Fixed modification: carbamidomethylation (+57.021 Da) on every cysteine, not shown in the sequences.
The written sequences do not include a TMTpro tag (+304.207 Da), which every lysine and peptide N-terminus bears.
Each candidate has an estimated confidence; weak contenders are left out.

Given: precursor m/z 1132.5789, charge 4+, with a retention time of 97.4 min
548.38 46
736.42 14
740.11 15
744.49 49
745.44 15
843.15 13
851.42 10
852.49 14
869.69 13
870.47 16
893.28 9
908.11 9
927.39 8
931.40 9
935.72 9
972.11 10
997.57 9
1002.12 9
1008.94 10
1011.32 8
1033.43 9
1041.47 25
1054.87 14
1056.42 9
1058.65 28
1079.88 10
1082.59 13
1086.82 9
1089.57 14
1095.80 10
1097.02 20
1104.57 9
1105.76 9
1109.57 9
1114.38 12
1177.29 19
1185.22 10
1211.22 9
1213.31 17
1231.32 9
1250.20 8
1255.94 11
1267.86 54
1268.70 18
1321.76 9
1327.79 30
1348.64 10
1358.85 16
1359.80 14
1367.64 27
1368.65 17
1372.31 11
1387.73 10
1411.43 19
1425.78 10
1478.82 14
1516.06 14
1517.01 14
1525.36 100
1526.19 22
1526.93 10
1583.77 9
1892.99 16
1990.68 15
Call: TSGSHLVEDGLANVEESEDFLSIDSLPSSSFTQPVPK [90%]
Formula: C186[13C]14H314N44[15N]4O70
Monoisotopic mass: 4526.2837 Da
Error: +0.6 ppm
Intensity explained: 41%
Neutral mass: 4526.286 Da
Fragment assignments:
548.38 46 y2
736.42 14 b12++
740.11 15 y11++
744.49 49 y4
745.44 15 y4 iso1
843.15 13 b14++
851.42 10 unassigned
852.49 14 unassigned
869.69 13 unassigned
870.47 16 unassigned
893.28 9 unassigned
908.11 9 unassigned
927.39 8 unassigned
931.40 9 unassigned
935.72 9 unassigned
972.11 10 b16++
997.57 9 y16++
1002.12 9 unassigned
1008.94 10 unassigned
1011.32 8 unassigned
1033.43 9 unassigned
1041.47 25 unassigned
1054.87 14 unassigned
1056.42 9 unassigned
1058.65 28 unassigned
1079.88 10 b18++
1082.59 13 unassigned
1086.82 9 unassigned
1089.57 14 unassigned
1095.80 10 unassigned
1097.02 20 unassigned
1104.57 9 unassigned
1105.76 9 unassigned
1109.57 9 unassigned
1114.38 12 unassigned
1177.29 19 unassigned
1185.22 10 y19++
1211.22 9 b20++
1213.31 17 unassigned
1231.32 9 unassigned
1250.20 8 unassigned
1255.94 11 unassigned
1267.86 54 b21++
1268.70 18 unassigned
1321.76 9 unassigned
1327.79 30 unassigned
1348.64 10 unassigned
1358.85 16 b23-H2O++
1359.80 14 unassigned
1367.64 27 b23++
1368.65 17 unassigned
1372.31 11 unassigned
1387.73 10 unassigned
1411.43 19 unassigned
1425.78 10 unassigned
1478.82 14 y11
1516.06 14 unassigned
1517.01 14 unassigned
1525.36 100 b26++
1526.19 22 unassigned
1526.93 10 unassigned
1583.77 9 unassigned
1892.99 16 unassigned
1990.68 15 b35++

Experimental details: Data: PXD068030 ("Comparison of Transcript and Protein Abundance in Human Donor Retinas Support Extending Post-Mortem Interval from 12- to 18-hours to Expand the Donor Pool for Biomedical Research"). The material is from Homo sapiens. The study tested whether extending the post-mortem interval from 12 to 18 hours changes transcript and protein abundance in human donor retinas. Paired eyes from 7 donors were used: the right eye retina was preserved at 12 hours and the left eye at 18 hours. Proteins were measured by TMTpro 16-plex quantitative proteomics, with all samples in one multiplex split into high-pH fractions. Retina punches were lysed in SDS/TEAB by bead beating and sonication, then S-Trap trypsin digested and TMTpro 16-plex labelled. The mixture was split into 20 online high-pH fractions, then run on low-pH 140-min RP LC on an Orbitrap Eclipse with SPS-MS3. Conditions of this sample: material: retina (macular punch inferior to fovea); mixed in multiplex: post-mortem interval 12 h and 18 h, 7 donors; fraction: high pH fraction 24% acetonitrile. Protease: trypsin. For these measurements the instrument was Orbitrap Eclipse and fragmentation was done by CID. Low-resolution MS/MS; allow 0.5 m/z on fragment masses.